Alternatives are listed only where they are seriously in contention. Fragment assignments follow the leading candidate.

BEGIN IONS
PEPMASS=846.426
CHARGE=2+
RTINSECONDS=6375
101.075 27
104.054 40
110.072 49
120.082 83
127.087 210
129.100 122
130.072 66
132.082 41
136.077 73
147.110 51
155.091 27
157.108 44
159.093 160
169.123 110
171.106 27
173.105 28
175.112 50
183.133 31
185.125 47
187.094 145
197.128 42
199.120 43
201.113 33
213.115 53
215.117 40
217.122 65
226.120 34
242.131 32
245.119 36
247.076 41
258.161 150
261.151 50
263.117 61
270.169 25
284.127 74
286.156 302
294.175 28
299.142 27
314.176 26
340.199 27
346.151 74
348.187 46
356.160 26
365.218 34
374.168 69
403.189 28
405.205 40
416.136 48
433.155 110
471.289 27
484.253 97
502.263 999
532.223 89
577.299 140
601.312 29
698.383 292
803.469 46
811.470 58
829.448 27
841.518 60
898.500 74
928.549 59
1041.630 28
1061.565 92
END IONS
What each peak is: 348.187 is y4, 405.205 is y5, 502.263 is y6, 698.383 is y8, 811.470 is y9, 898.500 is y10, 1061.565 is y11, 286.156 is b2, 532.223 is b4, 484.253 is y6-H2O, 258.161 is a2, 197.128 is int(PV), 247.076 is int(MD), 433.155 is int(WMD), 104.054 is immonium M, 136.077 is immonium Y, 159.093 is immonium W
Ranked matches:
* VWMDVYSLPVPGSGGK: very strong
Mods: none | Elemental formula: C78H118N18O22S | Calculated mass: 1690.8389 Da | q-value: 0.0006

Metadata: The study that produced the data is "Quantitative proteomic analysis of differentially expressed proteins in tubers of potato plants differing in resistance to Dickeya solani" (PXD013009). Source species: Solanum tuberosum. Sample details: material: tuber tissue. For digestion, trypsin was used. Instrument: Q Exactive.